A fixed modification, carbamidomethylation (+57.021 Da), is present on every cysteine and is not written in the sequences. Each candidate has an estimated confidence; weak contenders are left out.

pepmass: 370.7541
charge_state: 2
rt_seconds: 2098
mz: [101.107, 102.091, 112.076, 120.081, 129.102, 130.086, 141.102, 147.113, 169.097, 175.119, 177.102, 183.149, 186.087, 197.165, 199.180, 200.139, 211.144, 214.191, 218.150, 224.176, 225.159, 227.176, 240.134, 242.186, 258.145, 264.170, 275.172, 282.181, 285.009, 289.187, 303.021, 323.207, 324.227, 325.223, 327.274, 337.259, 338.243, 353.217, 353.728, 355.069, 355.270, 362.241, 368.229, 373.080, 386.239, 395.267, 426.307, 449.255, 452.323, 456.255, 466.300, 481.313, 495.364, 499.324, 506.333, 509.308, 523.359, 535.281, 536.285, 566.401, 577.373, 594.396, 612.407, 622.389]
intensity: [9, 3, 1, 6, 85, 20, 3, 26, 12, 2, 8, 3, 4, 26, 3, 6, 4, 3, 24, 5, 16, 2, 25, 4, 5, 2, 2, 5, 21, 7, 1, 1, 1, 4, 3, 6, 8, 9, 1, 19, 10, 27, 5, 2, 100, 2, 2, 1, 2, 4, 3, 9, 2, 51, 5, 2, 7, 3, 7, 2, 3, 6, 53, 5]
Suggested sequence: KLLPAAK
Confidence: secure
Mass error: -2.6 ppm
Organism: Saccharomyces cerevisiae
Precursor neutral mass: 739.494 Da
Residues whose order the peaks leave open: none
Peak assignments: 386.239 y4, 129.102 y1-H2O, 612.407 y6, 499.324 y5, 362.241 parent-NH3²⁺, 147.113 y1, 240.134 int(PAA), 218.150 y2, 130.086 y1-NH3, 225.159 b2-NH3, 169.097 int(PA), 355.270 b3, 353.217 int(LPAA), 101.107 a1, 338.243 b3-NH3, 289.187 y3, 523.359 b5, 337.259 b3-H2O, 594.396 b6, 200.139 y2-H2O, 368.229 y4-H2O, 282.181 int(LPA), 224.176 b2-H2O, 506.333 b5-NH3, 242.186 b2, 211.144 int(LP), 141.102 int(PA-CO), 577.373 b6-NH3, 327.274 a3, 214.191 a2, 199.180 int(LL-CO), 183.149 int(LP-CO), 227.176 int(LL), 566.401 a6, 452.323 b4, 395.267 int(LLPA), 495.364 a5, 324.227 int(LLP)

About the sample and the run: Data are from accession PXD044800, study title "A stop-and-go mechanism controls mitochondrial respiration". Taxonomy: Saccharomyces cerevisiae. Mitochondria solubilised in digitonin for blue-native PAGE slices, or in Laemmli buffer for SDS-PAGE sections; in-gel tryptic digestion; nano-LC C18 reversed phase; Orbitrap Exploris 480, positive mode, data-dependent HCD MS/MS, label-free. Experimental condition: material: mitochondria. The proteins were cleaved with trypsin. Spectrometer: Orbitrap Exploris 480.